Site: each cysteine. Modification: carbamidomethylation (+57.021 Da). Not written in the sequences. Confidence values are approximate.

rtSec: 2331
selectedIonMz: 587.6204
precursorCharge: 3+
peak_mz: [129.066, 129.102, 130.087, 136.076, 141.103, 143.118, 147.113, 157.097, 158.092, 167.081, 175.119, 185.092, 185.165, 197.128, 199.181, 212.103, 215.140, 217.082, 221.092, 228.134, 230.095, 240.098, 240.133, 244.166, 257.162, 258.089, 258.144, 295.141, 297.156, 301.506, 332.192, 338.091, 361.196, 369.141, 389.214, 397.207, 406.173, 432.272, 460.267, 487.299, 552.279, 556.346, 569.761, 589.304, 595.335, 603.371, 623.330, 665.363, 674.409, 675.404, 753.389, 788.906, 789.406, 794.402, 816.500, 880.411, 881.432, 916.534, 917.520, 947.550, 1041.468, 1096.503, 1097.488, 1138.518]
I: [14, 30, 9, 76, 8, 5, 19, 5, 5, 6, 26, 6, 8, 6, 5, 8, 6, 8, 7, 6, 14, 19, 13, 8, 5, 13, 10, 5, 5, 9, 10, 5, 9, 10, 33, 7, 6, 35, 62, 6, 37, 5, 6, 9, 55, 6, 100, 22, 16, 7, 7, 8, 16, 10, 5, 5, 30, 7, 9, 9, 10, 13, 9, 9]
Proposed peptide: RGFVYPCSEIYGGQK, 99%
Mods: only the fixed ones | Precursor mass error: +2.4 ppm | Intensity explained: 66% | Measured neutral mass: 1759.839 Da
Ions assigned: y1-H2O 129.10, y1-NH3 130.09, immonium Y 136.08, y1 147.11, SE internal 217.08, YG internal 221.09, PC-CO internal 230.10, y2-H2O 257.16, PC internal 258.09, y2-NH3 258.14, y3 332.19, b3 361.20, y4 389.21, YGGQ internal 406.17, a4 432.27, b4 460.27, y5 552.28, y10++ 569.76, a5 595.34, b5 623.33, y6 665.36, y7 794.40, b7 880.41, y8 881.43, y9 1041.47, y10 1138.52

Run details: Sample from Streptomyces peucetius subsp. caesius. Proteins were digested with trypsin. Data were collected with HCD fragmentation on Q Exactive HF.